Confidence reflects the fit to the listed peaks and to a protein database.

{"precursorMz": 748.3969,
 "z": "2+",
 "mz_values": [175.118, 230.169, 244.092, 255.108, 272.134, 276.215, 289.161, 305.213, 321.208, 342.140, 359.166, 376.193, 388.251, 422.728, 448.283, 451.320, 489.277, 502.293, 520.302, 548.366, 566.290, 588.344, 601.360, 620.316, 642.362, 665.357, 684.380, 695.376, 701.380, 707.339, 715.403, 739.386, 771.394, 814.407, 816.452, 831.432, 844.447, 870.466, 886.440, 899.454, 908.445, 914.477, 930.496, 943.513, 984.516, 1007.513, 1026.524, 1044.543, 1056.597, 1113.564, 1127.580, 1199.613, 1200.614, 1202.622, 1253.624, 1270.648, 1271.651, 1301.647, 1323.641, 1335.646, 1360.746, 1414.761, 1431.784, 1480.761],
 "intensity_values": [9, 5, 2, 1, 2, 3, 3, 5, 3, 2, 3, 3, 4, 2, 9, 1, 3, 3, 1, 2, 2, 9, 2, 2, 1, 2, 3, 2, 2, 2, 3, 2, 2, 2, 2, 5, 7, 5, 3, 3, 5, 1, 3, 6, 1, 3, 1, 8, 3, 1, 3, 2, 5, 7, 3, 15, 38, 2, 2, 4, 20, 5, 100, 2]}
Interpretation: (+304.21)-M(+15.99)NVNEVISNR
Probability correct: 99%
Matched intensity: 26% | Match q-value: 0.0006 | Organism: Mus musculus | Precursor neutral mass: 1494.779 Da | Peptide ends: one end was not made by the enzyme | Order not shown by the fragments: N4-E5
Assignments:
175.118  y1
272.134  y2-17
289.161  y2
305.213  intact tag
359.166  y3-17
376.193  y3
489.277  y4
502.293  b2-64
566.290  b2
588.344  y5
601.360  b3-64
665.357  b3
715.403  b4-64
739.386  prec-18^2
814.407  y7-17
831.432  y7
844.447  b5-64
908.445  b5
930.496  y8
943.513  b6-64
1007.513  b6
1026.524  y9-18
1044.543  y9
1056.597  b7-64

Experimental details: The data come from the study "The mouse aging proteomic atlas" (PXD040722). The analysed material came from Mus musculus. Sample details: strain: C57BL/6J; genotype: wild type; mixed in run: ages 6, 15, 24 and 30 months. Digest: trypsin. Mass spectrometer used: Orbitrap Fusion Lumos.